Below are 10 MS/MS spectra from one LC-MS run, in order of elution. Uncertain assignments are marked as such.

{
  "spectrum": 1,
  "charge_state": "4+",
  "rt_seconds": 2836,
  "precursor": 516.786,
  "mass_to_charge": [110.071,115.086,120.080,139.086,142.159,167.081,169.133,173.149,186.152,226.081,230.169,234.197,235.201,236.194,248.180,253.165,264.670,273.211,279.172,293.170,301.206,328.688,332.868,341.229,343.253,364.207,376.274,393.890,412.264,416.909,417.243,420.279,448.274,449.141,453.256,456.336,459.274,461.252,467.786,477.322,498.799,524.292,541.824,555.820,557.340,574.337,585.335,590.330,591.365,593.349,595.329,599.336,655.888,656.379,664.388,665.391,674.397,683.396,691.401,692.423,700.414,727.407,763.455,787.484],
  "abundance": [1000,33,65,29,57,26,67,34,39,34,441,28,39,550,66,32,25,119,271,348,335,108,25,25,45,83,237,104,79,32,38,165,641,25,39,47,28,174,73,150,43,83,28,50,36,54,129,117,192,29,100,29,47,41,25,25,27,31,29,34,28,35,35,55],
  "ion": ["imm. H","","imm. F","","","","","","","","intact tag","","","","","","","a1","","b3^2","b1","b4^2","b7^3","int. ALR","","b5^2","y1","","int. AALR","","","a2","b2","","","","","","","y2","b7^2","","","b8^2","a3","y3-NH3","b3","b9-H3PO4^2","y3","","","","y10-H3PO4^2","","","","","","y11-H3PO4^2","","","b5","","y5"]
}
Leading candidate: [TMT6plex]-AFHAALRNS[Phospho]PVNTK[TMT6plex] (prob. 0.99)

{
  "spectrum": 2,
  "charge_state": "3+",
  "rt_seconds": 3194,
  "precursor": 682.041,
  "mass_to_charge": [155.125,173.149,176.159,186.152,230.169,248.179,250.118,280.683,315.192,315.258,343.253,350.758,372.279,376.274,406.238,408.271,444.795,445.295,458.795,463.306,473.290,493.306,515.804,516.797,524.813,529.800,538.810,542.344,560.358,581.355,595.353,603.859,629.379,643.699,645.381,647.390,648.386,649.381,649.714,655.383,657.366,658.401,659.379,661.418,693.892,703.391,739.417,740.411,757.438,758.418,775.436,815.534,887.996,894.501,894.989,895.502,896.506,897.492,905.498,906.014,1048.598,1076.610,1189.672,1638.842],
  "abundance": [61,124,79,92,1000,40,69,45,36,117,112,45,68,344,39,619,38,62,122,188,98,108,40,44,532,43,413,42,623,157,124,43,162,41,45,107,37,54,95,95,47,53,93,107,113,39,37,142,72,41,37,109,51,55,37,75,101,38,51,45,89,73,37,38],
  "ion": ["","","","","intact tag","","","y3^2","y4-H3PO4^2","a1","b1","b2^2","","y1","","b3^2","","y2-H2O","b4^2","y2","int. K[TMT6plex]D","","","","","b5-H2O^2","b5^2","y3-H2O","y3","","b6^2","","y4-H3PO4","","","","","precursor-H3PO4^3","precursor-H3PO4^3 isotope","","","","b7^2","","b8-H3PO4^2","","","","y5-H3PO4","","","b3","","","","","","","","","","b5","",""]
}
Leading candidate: [TMT6plex]-IK[TMT6plex]DTC[Carbamidomethyl]IQS[Phospho]PSK[TMT6plex] (prob. 0.99)

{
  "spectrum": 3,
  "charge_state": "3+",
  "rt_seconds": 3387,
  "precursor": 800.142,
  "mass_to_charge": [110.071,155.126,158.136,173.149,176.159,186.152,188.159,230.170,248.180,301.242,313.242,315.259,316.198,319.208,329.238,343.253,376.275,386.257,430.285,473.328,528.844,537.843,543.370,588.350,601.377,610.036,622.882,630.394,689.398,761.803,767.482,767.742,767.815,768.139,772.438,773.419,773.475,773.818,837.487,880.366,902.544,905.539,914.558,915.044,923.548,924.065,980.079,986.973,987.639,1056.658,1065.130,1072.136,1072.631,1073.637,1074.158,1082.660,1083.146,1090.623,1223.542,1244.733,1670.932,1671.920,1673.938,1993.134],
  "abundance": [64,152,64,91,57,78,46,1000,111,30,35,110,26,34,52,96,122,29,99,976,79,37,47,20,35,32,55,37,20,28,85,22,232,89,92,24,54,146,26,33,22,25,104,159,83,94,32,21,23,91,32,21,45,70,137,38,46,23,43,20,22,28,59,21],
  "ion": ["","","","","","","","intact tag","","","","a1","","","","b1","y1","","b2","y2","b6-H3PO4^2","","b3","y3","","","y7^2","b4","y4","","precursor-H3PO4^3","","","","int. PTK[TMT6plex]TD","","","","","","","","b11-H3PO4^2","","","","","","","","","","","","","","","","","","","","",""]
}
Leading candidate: [TMT6plex]-ISLSK[TMT6plex]S[Phospho]PTK[TMT6plex]TDPK[TMT6plex] (prob. 0.98)

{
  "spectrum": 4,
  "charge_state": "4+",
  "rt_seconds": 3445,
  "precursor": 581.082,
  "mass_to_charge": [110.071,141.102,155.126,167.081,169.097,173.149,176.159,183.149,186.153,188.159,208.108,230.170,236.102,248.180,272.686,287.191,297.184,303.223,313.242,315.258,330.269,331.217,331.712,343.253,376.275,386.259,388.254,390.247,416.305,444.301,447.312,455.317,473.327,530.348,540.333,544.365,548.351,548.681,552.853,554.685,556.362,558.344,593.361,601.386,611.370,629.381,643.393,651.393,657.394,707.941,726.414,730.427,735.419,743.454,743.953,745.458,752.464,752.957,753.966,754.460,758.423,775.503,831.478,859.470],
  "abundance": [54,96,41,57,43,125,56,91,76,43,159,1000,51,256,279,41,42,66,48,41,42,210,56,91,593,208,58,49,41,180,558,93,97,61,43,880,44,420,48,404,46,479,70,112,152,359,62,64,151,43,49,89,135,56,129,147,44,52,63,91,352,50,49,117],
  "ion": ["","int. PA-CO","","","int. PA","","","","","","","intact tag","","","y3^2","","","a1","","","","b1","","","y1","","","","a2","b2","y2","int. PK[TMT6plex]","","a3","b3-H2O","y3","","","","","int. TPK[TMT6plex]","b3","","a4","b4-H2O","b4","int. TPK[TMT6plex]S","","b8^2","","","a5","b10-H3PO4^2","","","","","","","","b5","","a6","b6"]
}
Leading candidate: [TMT6plex]-TLNAETPK[TMT6plex]SS[Phospho]PLPAK[TMT6plex] (prob. 0.80) / [TMT6plex]-TLNAETPK[TMT6plex]S[Phospho]SPLPAK[TMT6plex] (prob. 0.20)

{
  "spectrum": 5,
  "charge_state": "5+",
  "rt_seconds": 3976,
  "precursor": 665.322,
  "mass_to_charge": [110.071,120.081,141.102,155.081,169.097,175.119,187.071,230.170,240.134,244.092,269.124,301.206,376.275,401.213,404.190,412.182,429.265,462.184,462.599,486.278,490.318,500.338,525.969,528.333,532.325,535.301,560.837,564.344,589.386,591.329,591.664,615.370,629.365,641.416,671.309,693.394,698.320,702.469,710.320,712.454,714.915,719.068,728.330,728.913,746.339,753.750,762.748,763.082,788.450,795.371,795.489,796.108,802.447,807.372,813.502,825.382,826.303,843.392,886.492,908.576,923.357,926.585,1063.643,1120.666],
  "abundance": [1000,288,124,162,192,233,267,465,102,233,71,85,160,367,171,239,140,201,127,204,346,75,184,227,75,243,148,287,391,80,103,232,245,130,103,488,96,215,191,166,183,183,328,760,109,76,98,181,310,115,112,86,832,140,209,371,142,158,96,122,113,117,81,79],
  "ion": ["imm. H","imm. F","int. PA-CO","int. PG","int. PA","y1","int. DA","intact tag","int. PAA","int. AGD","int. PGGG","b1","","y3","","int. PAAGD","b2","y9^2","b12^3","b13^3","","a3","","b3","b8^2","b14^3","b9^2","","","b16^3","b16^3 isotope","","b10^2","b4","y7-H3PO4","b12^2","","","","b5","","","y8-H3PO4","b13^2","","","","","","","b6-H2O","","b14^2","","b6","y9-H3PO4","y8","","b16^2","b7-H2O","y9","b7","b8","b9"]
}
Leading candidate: [TMT6plex]-AQVLATIHGHAGAFPAAGDAGEGAPGGGSS[Phospho]PER (prob. 0.85) / [TMT6plex]-AQVLATIHGHAGAFPAAGDAGEGAPGGGS[Phospho]SPER (prob. 0.15)

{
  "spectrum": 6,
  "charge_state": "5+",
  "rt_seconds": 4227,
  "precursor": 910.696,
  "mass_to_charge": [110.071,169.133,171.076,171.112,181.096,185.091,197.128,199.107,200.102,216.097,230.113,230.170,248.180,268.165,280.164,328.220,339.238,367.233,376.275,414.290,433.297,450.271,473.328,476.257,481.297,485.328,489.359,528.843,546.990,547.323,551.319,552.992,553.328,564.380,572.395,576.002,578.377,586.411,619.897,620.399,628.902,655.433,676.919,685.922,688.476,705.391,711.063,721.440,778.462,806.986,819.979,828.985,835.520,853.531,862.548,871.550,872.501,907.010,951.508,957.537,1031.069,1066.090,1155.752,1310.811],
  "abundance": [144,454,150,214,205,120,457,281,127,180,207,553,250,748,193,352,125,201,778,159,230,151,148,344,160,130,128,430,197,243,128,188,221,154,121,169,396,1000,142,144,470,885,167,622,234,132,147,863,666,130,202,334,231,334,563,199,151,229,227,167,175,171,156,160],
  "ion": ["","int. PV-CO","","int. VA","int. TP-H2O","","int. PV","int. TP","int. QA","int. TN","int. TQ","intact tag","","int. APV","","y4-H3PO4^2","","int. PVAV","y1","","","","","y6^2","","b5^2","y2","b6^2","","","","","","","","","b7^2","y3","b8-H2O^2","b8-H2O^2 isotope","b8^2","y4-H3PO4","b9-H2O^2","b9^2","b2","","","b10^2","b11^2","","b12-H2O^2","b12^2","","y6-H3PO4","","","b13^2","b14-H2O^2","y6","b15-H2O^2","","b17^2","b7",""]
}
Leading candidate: [TMT6plex]-TK[TMT6plex]PLASVTNANTSSTQAAPVAVTTPTVSSGQATPTS[Phospho]PIK[TMT6plex] (prob. 0.90)

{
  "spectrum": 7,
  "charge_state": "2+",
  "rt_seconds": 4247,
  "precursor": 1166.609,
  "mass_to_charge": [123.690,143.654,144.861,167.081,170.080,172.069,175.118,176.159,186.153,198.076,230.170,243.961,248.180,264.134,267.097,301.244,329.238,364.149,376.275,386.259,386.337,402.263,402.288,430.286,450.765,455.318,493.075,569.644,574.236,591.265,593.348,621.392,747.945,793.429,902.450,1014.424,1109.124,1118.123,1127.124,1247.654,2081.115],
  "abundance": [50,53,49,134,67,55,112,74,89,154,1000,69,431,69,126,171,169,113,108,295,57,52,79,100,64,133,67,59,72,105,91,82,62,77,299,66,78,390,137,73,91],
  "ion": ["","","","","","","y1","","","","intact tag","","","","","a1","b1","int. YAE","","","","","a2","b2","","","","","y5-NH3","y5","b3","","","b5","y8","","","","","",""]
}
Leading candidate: [TMT6plex]-VTYAEK[TMT6plex]LS[Phospho]PLTGQAC[Carbamidomethyl]R (prob. 0.90)

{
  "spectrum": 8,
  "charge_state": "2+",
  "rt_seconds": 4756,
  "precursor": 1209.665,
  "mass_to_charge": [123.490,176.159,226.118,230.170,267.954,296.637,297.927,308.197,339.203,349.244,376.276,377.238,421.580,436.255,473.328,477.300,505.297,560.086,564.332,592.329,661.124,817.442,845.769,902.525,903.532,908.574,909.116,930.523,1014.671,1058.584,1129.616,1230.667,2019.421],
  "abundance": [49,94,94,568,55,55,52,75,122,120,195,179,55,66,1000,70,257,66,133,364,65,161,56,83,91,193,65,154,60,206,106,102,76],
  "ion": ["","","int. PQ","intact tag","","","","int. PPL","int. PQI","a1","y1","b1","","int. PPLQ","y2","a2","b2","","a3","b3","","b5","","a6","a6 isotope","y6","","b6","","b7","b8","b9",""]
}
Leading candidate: [TMT6plex]-FQSPQIQATIS[Phospho]PPLQPK[TMT6plex] (prob. 0.98)

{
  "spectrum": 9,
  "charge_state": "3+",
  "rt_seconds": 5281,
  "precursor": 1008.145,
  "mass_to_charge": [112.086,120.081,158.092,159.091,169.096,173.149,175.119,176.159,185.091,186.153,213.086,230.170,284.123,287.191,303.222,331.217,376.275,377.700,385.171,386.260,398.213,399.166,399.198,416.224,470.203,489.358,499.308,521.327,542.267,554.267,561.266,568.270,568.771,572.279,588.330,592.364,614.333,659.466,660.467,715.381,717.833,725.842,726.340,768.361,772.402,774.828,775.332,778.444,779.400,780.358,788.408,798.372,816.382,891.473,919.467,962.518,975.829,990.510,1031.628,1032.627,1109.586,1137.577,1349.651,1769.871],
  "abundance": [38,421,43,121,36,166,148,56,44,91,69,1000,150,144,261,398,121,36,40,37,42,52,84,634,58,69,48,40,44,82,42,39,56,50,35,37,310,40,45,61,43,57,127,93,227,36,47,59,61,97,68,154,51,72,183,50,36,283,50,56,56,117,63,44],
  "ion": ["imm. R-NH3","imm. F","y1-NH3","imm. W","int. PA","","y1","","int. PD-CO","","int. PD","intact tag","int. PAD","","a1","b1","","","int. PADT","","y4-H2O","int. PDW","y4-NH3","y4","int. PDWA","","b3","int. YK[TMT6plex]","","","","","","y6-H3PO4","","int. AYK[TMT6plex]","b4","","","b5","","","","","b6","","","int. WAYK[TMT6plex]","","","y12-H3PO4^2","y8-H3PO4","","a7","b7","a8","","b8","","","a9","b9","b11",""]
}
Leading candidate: [TMT6plex]-TPADTGFAFPDWAYK[TMT6plex]PESS[Phospho]PGSR (prob. 0.80) / [TMT6plex]-TPADTGFAFPDWAYK[TMT6plex]PES[Phospho]SPGSR (prob. 0.05)

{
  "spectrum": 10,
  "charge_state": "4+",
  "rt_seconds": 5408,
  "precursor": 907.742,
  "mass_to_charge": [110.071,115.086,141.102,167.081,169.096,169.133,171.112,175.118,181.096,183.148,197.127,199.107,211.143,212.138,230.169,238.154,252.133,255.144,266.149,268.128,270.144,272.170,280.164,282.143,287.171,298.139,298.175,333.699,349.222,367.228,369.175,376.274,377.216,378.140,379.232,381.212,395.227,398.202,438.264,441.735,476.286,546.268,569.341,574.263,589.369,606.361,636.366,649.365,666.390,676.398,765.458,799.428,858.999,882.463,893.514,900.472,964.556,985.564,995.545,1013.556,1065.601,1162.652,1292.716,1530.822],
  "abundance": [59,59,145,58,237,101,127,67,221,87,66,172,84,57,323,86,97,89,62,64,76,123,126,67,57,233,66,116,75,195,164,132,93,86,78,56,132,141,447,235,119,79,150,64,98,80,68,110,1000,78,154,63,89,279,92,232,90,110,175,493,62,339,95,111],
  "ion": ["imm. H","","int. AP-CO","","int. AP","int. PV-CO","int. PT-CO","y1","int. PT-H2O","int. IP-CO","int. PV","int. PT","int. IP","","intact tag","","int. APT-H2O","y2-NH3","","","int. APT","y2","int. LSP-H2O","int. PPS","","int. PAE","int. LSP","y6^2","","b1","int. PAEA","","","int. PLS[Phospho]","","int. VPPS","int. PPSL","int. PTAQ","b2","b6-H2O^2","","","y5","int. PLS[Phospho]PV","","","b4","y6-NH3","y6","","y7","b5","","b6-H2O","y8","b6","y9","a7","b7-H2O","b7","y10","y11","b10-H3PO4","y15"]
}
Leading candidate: [TMT6plex]-HAPTYTIPLS[Phospho]PVLSPTLPAEAPTAQVPPSLPR (prob. 0.65) / [TMT6plex]-HAPTYTIPLSPVLS[Phospho]PTLPAEAPTAQVPPSLPR (prob. 0.25)

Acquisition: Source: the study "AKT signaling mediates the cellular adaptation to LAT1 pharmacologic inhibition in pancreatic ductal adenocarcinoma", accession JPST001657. Species sampled: Homo sapiens. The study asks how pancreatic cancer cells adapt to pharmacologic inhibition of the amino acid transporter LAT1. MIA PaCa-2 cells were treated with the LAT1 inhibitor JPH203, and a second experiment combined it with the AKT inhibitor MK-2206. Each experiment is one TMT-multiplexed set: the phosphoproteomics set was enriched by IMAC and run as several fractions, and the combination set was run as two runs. The sample was digested using trypsin. Acquisition instrument: Q Exactive.